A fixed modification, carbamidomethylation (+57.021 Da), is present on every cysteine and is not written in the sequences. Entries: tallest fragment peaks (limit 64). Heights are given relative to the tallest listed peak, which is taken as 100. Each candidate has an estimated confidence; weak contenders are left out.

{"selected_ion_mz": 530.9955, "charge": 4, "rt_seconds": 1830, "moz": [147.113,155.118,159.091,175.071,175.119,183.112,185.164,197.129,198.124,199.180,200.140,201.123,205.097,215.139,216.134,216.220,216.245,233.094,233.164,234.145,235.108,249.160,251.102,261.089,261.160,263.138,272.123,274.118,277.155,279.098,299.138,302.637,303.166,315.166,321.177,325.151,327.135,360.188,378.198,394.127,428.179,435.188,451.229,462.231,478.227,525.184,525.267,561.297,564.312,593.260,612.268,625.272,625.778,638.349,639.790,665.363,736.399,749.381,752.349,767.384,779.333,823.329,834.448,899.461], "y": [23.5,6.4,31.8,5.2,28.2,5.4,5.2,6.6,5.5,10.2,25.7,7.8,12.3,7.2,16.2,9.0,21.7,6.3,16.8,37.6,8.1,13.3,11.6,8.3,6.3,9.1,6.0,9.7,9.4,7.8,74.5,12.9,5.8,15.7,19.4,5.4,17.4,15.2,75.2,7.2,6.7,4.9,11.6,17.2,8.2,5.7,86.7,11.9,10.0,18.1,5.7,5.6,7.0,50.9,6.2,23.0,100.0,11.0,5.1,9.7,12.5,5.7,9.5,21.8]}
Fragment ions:
147.113	y1
159.091	Imm-W
175.071	SS internal
183.112	b2-NH3
200.140	b2
205.097	FG internal
216.134	y2-H2O
233.094	ME-CO internal
233.164	LF-CO internal
234.145	y2
251.102	DY-CO internal
261.089	ME internal
261.160	LF internal
263.138	y5++
279.098	DY internal
303.166	y3-H2O
315.166	b3
321.177	y3
360.188	y4-H2O
378.198	y4
394.127	DYD internal
478.227	b4
525.267	y5
593.260	b5
612.268	b10++
638.349	y6
749.381	y7-H2O
767.384	y7
779.333	b6
First choice: AKDYDWKDSNMELFGSSK (99%)
Modified residues: none
Mass error: +0.4 ppm
Backbone bonds with an ion: 13 of 17
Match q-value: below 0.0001
From protein: Actin modulator protein (EmuJ_000882500, A0A068Y8T5)
Position in protein: 49-66
Observed mass: 2119.953 Da

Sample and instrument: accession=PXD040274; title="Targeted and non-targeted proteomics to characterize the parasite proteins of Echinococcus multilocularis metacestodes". The sample was taken from Echinococcus multilocularis. Conditions of this sample: material: metacestode vesicle tissue; method: nanoLC C18, Q Exactive, data-dependent label-free. Digestion: trypsin. The fragmentation method was HCD.